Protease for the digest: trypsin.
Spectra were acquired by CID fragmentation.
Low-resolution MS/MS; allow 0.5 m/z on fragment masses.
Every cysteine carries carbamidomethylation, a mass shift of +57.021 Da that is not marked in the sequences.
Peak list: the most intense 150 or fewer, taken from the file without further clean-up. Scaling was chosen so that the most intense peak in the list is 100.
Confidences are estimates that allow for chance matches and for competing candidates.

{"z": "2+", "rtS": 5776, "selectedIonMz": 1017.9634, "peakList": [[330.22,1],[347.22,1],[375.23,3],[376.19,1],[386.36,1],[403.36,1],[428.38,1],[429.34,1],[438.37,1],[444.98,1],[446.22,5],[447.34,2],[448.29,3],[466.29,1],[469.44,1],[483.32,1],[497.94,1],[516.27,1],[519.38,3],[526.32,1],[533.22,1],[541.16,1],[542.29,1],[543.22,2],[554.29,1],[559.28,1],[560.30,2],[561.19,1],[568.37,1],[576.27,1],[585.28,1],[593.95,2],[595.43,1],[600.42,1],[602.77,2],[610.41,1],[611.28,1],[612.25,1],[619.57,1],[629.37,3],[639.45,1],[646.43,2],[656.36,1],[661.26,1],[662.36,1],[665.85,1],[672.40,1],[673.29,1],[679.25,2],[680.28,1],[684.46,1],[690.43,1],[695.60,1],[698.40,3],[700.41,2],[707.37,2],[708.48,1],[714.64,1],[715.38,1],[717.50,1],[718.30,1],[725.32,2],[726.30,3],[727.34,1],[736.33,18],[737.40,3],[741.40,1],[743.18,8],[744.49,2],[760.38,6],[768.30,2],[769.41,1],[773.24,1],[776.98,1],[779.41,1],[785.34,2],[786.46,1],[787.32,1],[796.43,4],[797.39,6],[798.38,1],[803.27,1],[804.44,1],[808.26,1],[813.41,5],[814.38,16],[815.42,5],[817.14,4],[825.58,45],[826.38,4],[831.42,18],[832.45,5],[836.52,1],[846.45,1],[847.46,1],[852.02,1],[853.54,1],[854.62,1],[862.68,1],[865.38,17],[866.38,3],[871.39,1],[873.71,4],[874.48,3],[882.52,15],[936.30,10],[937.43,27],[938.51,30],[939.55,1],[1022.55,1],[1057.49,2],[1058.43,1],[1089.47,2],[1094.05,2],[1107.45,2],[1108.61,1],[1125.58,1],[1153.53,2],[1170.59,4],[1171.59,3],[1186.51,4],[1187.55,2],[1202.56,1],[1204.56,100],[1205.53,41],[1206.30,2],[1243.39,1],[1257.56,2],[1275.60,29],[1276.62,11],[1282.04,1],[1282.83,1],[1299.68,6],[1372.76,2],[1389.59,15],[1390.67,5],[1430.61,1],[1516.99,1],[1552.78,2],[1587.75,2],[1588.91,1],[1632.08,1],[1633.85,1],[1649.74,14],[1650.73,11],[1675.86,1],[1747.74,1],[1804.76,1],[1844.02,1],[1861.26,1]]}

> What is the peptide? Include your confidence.
SALNPYNAPEIEGCASEGR - very strong

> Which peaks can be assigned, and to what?
- y(11)+, 1204.56
- y(15)++, 825.58
- y(11)+ 13C, 1205.53
- y(12)+, 1275.60
- b(8)+, 831.42
- y(7)+, 736.33
- y(8)+, 865.38
- b(8)-NH3+, 814.38
- y(16)++, 882.52
- y(13)+, 1389.59
- y(15)+, 1649.74
- y(12)+ 13C, 1276.62
- y(15)+ 13C, 1650.73
- b(7)+, 760.38
- b(12)+, 1299.68
- y(13)+ 13C, 1390.67
- b(8)-H2O+, 813.41
- b(8)+ 13C, 832.45
- b(8)-NH3+ 13C, 815.42
- y(11)-H2O+, 1186.51
- b(11)+, 1170.59
- y(8)+ 13C, 866.38
- y(5)+, 519.38
- b(6)-NH3+, 629.37
- y(7)+ 13C, 737.40
- y(4)+, 448.29
- b(11)+ 13C, 1171.59
- y(10)+, 1107.45
- b(10)+, 1057.49
- b(11)-NH3+, 1153.53
- y(10)+ 13C, 1108.61
- b(10)+ 13C, 1058.43